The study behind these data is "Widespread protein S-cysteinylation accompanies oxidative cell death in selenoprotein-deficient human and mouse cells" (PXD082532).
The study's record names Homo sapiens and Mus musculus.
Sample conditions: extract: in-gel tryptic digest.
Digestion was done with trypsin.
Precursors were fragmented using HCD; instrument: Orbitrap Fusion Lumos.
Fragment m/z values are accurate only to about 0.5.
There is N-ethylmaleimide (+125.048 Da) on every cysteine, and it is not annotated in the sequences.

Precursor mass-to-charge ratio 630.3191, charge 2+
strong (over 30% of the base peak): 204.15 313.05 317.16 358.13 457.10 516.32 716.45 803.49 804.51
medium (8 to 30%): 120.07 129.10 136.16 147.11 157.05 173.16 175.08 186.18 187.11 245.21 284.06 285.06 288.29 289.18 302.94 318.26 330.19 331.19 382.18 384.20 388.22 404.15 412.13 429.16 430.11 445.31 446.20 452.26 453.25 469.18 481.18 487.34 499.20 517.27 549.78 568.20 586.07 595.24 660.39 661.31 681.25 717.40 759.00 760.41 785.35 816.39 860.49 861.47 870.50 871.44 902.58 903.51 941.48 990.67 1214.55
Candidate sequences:
- CEVSSLAGALGK [high, 99%]
Mods: only the fixed ones | Chemical formula: C53H90N14O19S | Monoisotopic mass: 1258.6227 Da | Error: +0.7 ppm | Share of listed intensity explained: 47% | Bonds covered: 9 of 11 | Source protein: Nucleolar protein 11 (NOL11, Q9H8H0) | Location: 333-344 | Taxon: Homo sapiens | Neutral mass: 1258.624 Da
Peak identities: {"y9": 803.49, "y6": 516.32, "y8": 716.45, "b2": 358.13, "y9 isotope": 804.51, "y2": 204.15, "y3": 317.16, "b3": 457.10, "a2": 330.19, "y5": 445.31, "y8 isotope": 717.40, "y10": 902.58, "y10 isotope": 903.51, "y1-H2O": 129.10, "y4": 388.22, "a3": 429.16, "y6 isotope": 517.27, "y1": 147.11, "y2-H2O": 186.18}